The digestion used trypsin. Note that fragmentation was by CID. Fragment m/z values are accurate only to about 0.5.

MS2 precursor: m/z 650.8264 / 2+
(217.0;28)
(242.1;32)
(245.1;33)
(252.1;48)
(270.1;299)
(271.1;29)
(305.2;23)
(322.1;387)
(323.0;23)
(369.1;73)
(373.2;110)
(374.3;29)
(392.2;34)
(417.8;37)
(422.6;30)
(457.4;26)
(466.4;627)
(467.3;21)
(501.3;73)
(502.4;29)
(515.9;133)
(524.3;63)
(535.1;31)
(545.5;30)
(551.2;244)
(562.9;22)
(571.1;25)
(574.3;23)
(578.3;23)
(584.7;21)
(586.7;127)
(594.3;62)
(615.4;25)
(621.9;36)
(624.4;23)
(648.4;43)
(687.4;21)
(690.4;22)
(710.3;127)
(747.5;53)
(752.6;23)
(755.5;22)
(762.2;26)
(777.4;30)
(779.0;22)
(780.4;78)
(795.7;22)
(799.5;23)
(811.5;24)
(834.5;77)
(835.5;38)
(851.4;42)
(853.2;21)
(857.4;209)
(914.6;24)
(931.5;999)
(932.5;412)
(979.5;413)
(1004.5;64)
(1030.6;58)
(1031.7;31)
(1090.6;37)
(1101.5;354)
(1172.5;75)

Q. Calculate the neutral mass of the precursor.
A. Take the m/z, subtract 1.00728, multiply what remains by 2, and you get 1299.638 Da.

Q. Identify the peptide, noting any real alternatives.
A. KAPFFWSDFR
Posterior probability: 99%
Competing matches: -

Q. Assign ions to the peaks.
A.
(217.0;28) none
(242.1;32) none
(245.1;33) none
(252.1;48) none
(270.1;299) none
(271.1;29) none
(305.2;23) y2-NH3
(322.1;387) y2
(323.0;23) none
(369.1;73) none
(373.2;110) none
(374.3;29) none
(392.2;34) none
(417.8;37) none
(422.6;30) none
(457.4;26) none
(466.4;627) none
(467.3;21) none
(501.3;73) none
(502.4;29) none
(515.9;133) none
(524.3;63) y4
(535.1;31) none
(545.5;30) none
(551.2;244) y8^2
(562.9;22) none
(571.1;25) none
(574.3;23) b5-NH3
(578.3;23) none
(584.7;21) none
(586.7;127) y9^2
(594.3;62) none
(615.4;25) none
(621.9;36) none
(624.4;23) none
(648.4;43) none
(687.4;21) none
(690.4;22) none
(710.3;127) y5
(747.5;53) none
(752.6;23) none
(755.5;22) none
(762.2;26) none
(777.4;30) b6
(779.0;22) none
(780.4;78) none
(795.7;22) none
(799.5;23) none
(811.5;24) none
(834.5;77) none
(835.5;38) none
(851.4;42) none
(853.2;21) none
(857.4;209) y6
(914.6;24) none
(931.5;999) none
(932.5;412) none
(979.5;413) b8
(1004.5;64) y7
(1030.6;58) none
(1031.7;31) none
(1090.6;37) none
(1101.5;354) y8
(1172.5;75) y9

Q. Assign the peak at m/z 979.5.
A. The ion b8 gives the peak at m/z 979.5; it corresponds to the first 8 residues (KAPFFWSD), charge 1+.

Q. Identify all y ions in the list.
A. y2, y4, y5, y6, y7, y8 and y9.

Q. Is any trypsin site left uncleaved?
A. 1 skipped, after K1.

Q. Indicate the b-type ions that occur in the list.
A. b6 and b8.